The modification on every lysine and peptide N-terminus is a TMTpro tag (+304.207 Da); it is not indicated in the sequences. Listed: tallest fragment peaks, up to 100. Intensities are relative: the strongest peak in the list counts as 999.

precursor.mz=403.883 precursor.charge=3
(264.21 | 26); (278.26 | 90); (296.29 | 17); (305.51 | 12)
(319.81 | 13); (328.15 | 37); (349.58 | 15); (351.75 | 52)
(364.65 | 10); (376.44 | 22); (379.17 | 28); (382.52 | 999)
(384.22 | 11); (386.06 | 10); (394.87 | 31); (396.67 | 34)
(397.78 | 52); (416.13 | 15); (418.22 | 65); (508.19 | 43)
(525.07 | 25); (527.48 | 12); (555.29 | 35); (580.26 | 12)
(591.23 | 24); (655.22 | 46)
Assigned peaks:
b2^2+	278.26
y5^2+	328.15
b3^2+	351.75
y3	379.17
y6^2+	396.67
b1	418.22
y4	508.19
b2	555.29
y5	655.22
Rank 1: LHM[Oxidation]EGFR [0.99]
Molecular formula: C47[13C]7H85N13[15N]2O14S
Calculated monoisotopic mass: 1208.6297 Da
Share of listed intensity explained: 25%
Cleavages seen: 4 of 6
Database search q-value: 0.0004
Protein: Protein lin-28 homolog A (Lin28a, Q8K3Y3)
Protein positions: 79-85
Protein's organism: Mus musculus
Observed mass: 1208.627 Da
Order not fixed by the main ion series: G5-R7

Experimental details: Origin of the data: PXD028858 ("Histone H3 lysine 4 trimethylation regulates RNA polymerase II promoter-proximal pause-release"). Biological source: Mus musculus. Experimental condition: strain: E14 embryonic stem cells, DPY30-mAID; material: cells; extract: immunoprecipitate; mixed conditions: vehicle (DMSO) 0 h and auxin 8 h; anti-RNA polymerase II and IgG control pull-downs. The digest was prepared with trypsin. Recorded with CID fragmentation (instrument: Orbitrap Fusion Lumos). Fragment m/z values are accurate only to about 0.5.